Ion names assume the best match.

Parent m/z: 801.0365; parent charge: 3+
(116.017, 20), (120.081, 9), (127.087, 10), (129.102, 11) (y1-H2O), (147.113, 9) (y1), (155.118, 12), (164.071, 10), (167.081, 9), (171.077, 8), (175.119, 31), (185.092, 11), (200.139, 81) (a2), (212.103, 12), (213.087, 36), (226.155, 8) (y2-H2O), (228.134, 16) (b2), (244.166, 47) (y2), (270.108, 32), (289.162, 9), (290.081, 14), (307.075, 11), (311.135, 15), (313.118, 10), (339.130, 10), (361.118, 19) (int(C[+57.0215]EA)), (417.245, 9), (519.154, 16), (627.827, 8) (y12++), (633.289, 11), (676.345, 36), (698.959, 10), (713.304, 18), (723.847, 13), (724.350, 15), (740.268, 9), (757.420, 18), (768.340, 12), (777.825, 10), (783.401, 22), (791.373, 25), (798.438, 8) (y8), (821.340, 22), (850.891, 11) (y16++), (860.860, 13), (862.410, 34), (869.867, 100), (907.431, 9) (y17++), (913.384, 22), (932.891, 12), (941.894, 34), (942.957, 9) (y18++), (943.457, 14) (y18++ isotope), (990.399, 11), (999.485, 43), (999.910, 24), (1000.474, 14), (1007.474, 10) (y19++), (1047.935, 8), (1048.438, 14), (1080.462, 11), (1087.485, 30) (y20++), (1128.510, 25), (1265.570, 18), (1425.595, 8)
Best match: [+57.0215]-GIC[+57.0215]EALEDSDGRQDSPAGELPK
Confidence: very low
Precursor neutral mass: 2400.088 Da

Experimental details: Organism of origin: Homo sapiens. The sample: material: intervertebral disc; extract: 4M guanidine hydrochloride extract, tryptic peptides; fraction: high pH reversed-phase fraction 2. The protease here was trypsin. Acquisition: HCD on Orbitrap Fusion Lumos.